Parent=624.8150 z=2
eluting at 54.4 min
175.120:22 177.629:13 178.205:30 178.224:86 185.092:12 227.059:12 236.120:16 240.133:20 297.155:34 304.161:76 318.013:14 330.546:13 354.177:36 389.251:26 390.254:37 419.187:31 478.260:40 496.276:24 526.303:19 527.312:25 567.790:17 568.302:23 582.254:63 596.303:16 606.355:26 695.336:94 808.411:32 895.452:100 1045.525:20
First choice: [-17.0265]-QK[+114.0429]SILYDER [99%]
Molecular formula: C54H85N15O19; Mass error: +0.7 ppm; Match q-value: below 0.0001; Precursor neutral mass: 1247.615 Da
Peak identities: {"y1": 175.12, "y2": 304.16, "y3": 419.19, "y4": 582.25, "y5": 695.34, "y6": 808.41, "y7": 895.45, "b2": 354.18}

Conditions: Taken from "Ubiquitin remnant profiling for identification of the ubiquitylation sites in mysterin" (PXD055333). Derived from Homo sapiens. Sample details: strain: HEK293T; material: cells; genotype: mysterin ATPase mutant (K2426A/K2775A) overexpression; extract: K-ε-GG ubiquitin remnant peptide enrichment. The proteins had been digested by trypsin. Instrument: Orbitrap Fusion Lumos; fragmentation: HCD.